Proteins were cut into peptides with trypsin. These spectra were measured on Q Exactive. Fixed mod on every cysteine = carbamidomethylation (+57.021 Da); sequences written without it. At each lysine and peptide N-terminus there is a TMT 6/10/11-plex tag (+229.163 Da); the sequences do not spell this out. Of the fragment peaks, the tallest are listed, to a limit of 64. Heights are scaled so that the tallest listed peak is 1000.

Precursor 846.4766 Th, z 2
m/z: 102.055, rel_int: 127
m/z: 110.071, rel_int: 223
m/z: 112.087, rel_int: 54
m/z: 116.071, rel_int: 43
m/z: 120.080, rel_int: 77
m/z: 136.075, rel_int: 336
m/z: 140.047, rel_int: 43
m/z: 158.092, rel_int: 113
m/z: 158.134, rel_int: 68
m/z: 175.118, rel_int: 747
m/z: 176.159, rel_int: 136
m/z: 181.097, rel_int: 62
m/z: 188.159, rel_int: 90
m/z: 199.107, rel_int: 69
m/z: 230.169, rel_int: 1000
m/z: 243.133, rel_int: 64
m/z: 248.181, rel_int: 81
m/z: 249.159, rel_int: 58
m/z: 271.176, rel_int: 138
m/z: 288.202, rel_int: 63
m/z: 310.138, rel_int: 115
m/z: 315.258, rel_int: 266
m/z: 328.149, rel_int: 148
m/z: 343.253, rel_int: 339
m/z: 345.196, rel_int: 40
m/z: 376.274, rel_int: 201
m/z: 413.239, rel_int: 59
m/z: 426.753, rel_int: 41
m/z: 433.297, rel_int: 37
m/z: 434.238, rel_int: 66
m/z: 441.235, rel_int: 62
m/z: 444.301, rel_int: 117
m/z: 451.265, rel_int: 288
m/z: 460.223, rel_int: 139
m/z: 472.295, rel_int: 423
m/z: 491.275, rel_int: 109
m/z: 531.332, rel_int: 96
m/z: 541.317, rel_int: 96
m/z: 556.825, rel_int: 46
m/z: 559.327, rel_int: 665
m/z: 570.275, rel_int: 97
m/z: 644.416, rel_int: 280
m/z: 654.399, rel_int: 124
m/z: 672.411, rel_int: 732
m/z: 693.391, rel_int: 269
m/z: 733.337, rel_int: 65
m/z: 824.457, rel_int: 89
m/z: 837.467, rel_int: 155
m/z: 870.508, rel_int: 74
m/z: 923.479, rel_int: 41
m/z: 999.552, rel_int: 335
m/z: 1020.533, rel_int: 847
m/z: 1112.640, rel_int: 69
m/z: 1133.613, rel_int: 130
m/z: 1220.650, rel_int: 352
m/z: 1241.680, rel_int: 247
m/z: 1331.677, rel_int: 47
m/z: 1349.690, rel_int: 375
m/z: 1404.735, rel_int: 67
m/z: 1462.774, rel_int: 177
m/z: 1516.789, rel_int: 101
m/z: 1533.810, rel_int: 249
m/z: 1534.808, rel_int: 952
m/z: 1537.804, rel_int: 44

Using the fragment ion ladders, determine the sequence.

The precursor is at m/z 846.4766, its charge is 2+, and its neutral mass is 1690.939 Da.

Reading the y ions from the C-terminus, with water plus a proton (19.018) as the start:
y1 175.118: +156.100 = R
y2 288.202: +113.084 = L/I
y3 451.265: +163.063 = Y
y5 693.391: +242.126 = a gap (could be E + L/I, in either order)
y7 923.479: +230.088 = a gap (could be E + T, in either order)
y8 1020.533: +97.054 = P
y9 1133.613: +113.080 = L/I
y10 1220.650: +87.037 = S
y11 1349.690: +129.040 = E
Beyond the last y ion, up to the whole peptide (MH+): 342.26 = L/I with the terminal +229.16

The b ladder begins at 1.007 (a proton) and is read from the N-terminus:
b1 343.253: +342.246 = L/I with the terminal +229.16
b2 472.295: +129.042 = E
b3 559.327: +87.032 = S
b4 672.411: +113.084 = L/I
b6 870.508: +198.097 = a gap (could be P + T, in either order)
b7 999.552: +129.044 = E
b8 1112.640: +113.088 = L/I
b9 1241.680: +129.040 = E
b10 1404.735: +163.055 = Y
Going from the last b ion to the whole peptide (MH+ minus water): 269.20 = a gap (could be L/I + R, in either order)

Between the cleavages of b 870.508 and y 923.479, by the precursor mass: 101.03 = T

LESIPTEIEYLR matches; calculated mass 1690.934 Da. The ladders do not distinguish L from I.

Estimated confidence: 99%
Explained peaks:
imm. E	102.055
imm. R-17	112.087
imm. Y	136.075
y1-17	158.092
y1	175.118
PT-18 internal	181.097
PT internal	199.107
whole tag	230.169
EI internal	243.133
y2-17	271.176
y2	288.202
PTE-18 internal	310.138
a1	315.258
PTE internal	328.149
b1	343.253
y3-17	434.238
IPTE internal	441.235
a2	444.301
y3	451.265
b2	472.295
a3	531.332
b3-18	541.317
b3	559.327
PTEIE internal	570.275
a4	644.416
b4-18	654.399
b4	672.411
y5	693.391
PTEIEY internal	733.337
p-18^2	837.467
b6	870.508
y7	923.479
b7	999.552
y8	1020.533
b8	1112.640
y9	1133.613
y10	1220.650
b9	1241.680
y11-18	1331.677
y11	1349.690
b10	1404.735